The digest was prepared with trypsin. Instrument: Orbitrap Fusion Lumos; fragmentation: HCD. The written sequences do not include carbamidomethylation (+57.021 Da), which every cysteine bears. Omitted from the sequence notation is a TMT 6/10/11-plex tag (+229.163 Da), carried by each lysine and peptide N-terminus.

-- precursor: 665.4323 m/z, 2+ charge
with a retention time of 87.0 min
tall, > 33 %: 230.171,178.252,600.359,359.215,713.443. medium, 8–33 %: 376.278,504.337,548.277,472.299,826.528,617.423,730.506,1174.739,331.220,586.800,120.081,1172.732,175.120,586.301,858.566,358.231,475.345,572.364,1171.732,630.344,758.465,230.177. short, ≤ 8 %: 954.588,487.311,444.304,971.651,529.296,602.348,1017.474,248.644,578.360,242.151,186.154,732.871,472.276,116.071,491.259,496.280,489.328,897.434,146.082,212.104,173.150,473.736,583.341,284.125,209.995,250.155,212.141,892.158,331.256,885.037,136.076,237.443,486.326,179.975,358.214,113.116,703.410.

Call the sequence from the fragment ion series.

Converting the precursor at m/z 665.4323 (2+) to neutral mass gives 1328.850 Da.

Here is the y series, read from the C-terminus and starting from water plus a proton (19.018):
y1 376.278: +357.260 = K(+229.16)
y2 504.337: +128.059 = Q
y3 617.423: +113.086 = L/I
y4 730.506: +113.083 = L/I
y5 858.566: +128.060 = Q
y6 971.651: +113.085 = L/I
Last y ion to whole peptide (MH+): 358.21 = E with the terminal +229.16

b series, read from the N-terminus, beginning at a proton (1.007):
b1 359.215: +358.208 = E with the terminal +229.16
b2 472.299: +113.084 = L/I
b3 600.359: +128.060 = Q
b4 713.443: +113.084 = L/I
b5 826.528: +113.085 = L/I
b6 954.588: +128.060 = Q
Gap between the last b ion and the whole peptide (MH+, less water): 357.26 = K(+229.16)

ELQLIQK is the matched peptide, and its calculated mass is 1328.843 Da. Telling L from I takes more than these masses.

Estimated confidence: 99%
Fragment annotation:
- 230.171: intact tag
- 600.359: b3
- 359.215: b1
- 713.443: b4
- 376.278: y1
- 504.337: y2
- 472.299: b2
- 826.528: b5
- 617.423: y3
- 730.506: y4
- 331.220: a1
- 858.566: y5
- 572.364: a3
- 954.588: b6
- 487.311: y2-NH3
- 444.304: a2
- 971.651: y6
- 242.151: LQ internal
- 486.326: y6(2+)